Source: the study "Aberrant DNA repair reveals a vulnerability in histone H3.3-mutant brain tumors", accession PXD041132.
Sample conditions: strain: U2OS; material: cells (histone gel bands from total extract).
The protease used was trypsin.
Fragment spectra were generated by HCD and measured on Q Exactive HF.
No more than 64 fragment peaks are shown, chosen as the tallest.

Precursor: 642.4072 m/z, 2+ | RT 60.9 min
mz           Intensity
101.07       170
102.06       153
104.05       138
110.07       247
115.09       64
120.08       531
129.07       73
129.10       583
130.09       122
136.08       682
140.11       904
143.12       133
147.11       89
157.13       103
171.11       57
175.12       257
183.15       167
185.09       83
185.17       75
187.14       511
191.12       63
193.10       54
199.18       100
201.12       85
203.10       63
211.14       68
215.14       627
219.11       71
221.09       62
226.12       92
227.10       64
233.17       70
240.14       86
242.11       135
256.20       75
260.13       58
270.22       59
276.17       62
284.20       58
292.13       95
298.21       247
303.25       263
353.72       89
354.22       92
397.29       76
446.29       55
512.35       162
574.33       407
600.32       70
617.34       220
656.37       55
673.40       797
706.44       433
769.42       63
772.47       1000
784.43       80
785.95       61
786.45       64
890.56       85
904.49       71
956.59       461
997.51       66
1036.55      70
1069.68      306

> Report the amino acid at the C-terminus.
Arginine [R].

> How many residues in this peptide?
It has 11 residues.

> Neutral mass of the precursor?
Mass (neutral) 1282.800 Da, computed as (m/z − 1.00728) × 2.

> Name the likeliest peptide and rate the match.
TLLK[Propionyl]VVGQLTR
Match probability: 90%
Also possible: none

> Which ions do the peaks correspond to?
101.07 is Imm-Q; 175.12 is y(1); 187.14 is a(2); 215.14 is b(2); 276.17 is y(2); 512.35 is b(4); 574.33 is y(5); 656.37 is y(6)-NH3; 673.40 is y(6); 772.47 is y(7); 956.59 is y(8); 1069.68 is y(9)